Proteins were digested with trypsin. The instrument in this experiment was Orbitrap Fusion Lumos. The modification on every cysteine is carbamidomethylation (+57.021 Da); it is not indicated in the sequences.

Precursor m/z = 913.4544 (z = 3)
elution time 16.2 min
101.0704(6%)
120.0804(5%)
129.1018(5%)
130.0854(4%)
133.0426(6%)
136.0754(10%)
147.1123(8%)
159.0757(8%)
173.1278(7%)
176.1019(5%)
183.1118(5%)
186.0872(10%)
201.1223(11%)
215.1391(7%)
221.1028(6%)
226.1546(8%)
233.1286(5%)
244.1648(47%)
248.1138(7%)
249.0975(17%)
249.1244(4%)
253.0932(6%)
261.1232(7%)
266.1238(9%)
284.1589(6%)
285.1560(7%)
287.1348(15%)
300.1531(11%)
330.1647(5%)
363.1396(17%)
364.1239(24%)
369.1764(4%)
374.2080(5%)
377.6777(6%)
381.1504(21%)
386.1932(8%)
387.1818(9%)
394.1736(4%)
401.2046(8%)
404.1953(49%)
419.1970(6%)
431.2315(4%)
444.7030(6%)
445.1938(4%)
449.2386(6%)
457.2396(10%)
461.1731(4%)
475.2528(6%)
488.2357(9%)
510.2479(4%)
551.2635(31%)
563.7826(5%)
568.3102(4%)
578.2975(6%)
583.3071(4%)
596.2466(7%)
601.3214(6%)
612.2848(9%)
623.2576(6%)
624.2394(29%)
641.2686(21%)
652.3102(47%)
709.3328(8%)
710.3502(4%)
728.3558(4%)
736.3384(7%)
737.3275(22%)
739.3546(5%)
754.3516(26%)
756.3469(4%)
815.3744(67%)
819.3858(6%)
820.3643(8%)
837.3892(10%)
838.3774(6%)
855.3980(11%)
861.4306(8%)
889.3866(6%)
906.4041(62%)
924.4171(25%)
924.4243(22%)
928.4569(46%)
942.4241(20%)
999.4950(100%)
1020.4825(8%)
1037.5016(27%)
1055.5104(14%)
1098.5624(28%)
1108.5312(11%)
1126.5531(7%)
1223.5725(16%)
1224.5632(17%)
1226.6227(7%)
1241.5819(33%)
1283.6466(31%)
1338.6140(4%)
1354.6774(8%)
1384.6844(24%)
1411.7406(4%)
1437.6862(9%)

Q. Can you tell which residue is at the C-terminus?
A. Lysine, i.e. K.

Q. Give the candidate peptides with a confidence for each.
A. QHDPYITSIADLTGQVALYTFCPK [0.99]

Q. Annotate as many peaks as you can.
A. 999.50 is y8, 815.37 is y6, 404.20 is y3, 244.16 is y2, 652.31 is y5, 928.46 is y7, 1241.58 is b11, 551.26 is y4, 1283.65 is y11, 624.24 is b5-NH3, 1098.56 is y9, 1037.50 is b9-H2O, 754.35 is b6, 364.12 is b3-NH3, 1384.68 is y12, 924.42 is b8-H2O, 737.33 is b6-NH3, 641.27 is b5, 381.15 is b3, 942.42 is b8, 363.14 is b3-H2O, 249.10 is b2-NH3, 1223.57 is b11-H2O, 287.13 is internal-TGQ, 1055.51 is b9, 855.40 is b7, 300.15 is internal-IAD, 201.12 is internal-SI, 1108.53 is b10-H2O, 837.39 is b7-H2O, 186.09 is internal-GQ, 136.08 is immonium Y, 612.28 is b11-H2O^2+, 266.12 is b2, 1437.69 is b13-H2O, 159.08 is internal-TG, 226.15 is y2-H2O, 147.11 is y1, 861.43 is b16-H2O^2+, 401.20 is internal-ADLT, 173.13 is internal-SI-CO, 736.34 is b6-H2O, 1226.62 is y10, 215.14 is internal-IT, 285.16 is internal-GQV, 1126.55 is b10, 248.11 is b2-H2O, 261.12 is internal-PY, 623.26 is b5-H2O, 133.04 is immonium C(cam), 838.38 is b7-NH3, 101.07 is a1, 253.09 is internal-HD, 449.24 is internal-ALYT, 377.68 is b6^2+, 419.20 is b7-H2O^2+, 475.25 is internal-PYIT, 129.10 is y1-H2O, 374.21 is internal-PYI, 563.78 is b10^2+, 183.11 is internal-SI-H2O, 233.13 is internal-PY-CO, 120.08 is immonium F, 330.16 is internal-DLT, 461.17 is b4-NH3, 728.36 is b13^2+, 130.09 is y1-NH3, 249.12 is internal-TF

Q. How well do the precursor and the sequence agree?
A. A theoretical m/z of 913.4547 puts the error at -0.3 ppm.

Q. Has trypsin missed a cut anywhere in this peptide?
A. No site was missed.